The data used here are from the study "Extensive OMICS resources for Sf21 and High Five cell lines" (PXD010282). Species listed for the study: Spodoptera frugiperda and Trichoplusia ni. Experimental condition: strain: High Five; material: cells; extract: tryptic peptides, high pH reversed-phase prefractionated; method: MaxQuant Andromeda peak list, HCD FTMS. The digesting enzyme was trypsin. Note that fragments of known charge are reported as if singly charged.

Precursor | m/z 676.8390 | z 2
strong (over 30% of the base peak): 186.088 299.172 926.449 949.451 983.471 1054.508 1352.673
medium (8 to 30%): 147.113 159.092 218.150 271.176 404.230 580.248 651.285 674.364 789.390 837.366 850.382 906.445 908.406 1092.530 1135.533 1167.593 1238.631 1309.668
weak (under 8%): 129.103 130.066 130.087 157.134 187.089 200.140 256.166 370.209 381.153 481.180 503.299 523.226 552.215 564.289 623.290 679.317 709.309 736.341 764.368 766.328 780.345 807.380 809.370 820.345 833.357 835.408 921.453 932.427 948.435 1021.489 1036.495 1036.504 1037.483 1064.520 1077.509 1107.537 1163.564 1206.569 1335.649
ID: (carb)-AAIAGHDGNVWAK, probability 0.85
Formula: C59H89N19O18
Mass error: +0.1 ppm
Bond coverage: 12 of 12
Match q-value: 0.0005
Observed mass: 1351.663 Da
Order taken from the database: none
Fragment annotation: y1 = 147.113, y2 = 218.150, y3 = 404.230, y4 = 503.299, y6 = 674.364, y7 = 789.390, y8 = 926.449, y9 = 983.471, y10 = 1054.508, y11 = 1167.593, y12 = 1238.631, b2 = 186.088, b3 = 299.172, b4 = 370.209, b6 = 564.289, b7 = 679.317, b8 = 736.341, b9 = 850.382, b10 = 949.451, b11 = 1135.533, b12 = 1206.569, y1-H2O = 129.103, y1-NH3 = 130.087, y2-H2O = 200.140, y10-H2O = 1036.495, y10-NH3 = 1037.483, b9-NH3 = 833.357, b10-NH3 = 932.427, a3 = 271.176, a10 = 921.453, a11 = 1107.537, p = 1352.673, int AIA = 256.166, int AGHD = 381.153, imm W = 159.092, b2 iso1 = 187.089